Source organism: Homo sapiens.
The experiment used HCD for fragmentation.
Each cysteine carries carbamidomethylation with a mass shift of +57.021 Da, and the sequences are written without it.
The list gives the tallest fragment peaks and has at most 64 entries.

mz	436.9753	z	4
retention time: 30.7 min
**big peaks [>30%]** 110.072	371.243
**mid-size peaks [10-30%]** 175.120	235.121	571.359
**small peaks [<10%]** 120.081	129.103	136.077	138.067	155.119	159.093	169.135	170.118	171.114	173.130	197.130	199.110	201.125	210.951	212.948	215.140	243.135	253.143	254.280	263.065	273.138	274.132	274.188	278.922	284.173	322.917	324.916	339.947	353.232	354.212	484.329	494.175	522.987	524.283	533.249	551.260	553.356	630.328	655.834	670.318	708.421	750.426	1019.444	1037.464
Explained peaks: y1 +R (175.120), y2 +V (274.188), y3 +P (371.243), y4 +L (484.329), y5 +S (571.359), y6 +H (708.421), b2 +HP (235.121), b5 +TNT (551.260), b8 +HWY (1037.464), y3-H2O (353.232), y3-NH3 (354.212), b5-H2O (533.249), internal PV-CO (169.135), internal PT-CO (171.114), internal SL-CO (173.130), internal PV (197.130), internal PT (199.110), internal SL (201.125), imm(H) (110.072), imm(Y) (136.077), imm(W) (159.093)
Shortlist:
* HPTNTHWYHSLPVR: secure
Modifications: none; Chemical formula: C80H113N25O20; Precursor error: +7.3 ppm; Share of listed intensity explained: 85%; Bond coverage: 8 of 13; From protein: DNA oxidative demethylase ALKBH2 (ALKBH2, Q6NS38); Residues: 228-241; Protein's organism: Homo sapiens; Measured neutral mass: 1743.872 Da; Residues whose order the peaks leave open: H1-P2, T3-T5, H6-Y8